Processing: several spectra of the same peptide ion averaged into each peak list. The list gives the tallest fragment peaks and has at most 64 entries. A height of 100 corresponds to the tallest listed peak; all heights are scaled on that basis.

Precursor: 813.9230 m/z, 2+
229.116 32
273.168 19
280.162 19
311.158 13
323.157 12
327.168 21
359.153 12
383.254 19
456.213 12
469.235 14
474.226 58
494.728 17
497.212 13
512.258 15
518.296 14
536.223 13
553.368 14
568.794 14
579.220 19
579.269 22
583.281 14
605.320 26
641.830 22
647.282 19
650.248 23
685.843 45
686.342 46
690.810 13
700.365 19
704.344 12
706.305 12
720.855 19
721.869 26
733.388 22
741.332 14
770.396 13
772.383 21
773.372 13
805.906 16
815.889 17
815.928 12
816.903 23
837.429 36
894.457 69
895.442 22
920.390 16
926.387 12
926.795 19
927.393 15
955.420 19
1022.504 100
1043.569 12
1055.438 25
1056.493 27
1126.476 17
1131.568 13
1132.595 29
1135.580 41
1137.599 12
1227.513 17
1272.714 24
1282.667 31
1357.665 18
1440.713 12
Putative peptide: SVASFIQGHEWIPR
Reliability: 99%
PTMs: none; Share of listed intensity explained: 39%; Cleavages seen: 9 of 13; Residues the ladder does not order: A3-S4, W11-R14
Peak identities: 700.365 (y5), 837.429 (y6 +H), 894.457 (y7 +G), 1022.504 (y8 +Q), 1135.580 (y9 +I), 1282.667 (y10 +F), 641.830 (y10^2), 1440.713 (y12 +AS), 720.855 (y12^2), 770.396 (y13^2 +V), 605.320 (b6), 733.388 (b7 +Q), 1056.493 (b10 +GHE), 327.168 (b4-H2O), 474.226 (b5-H2O), 772.383 (b8-H2O), 773.372 (b8-NH3)

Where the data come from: The analysed material came from Zea mays. Fragmentation | CID.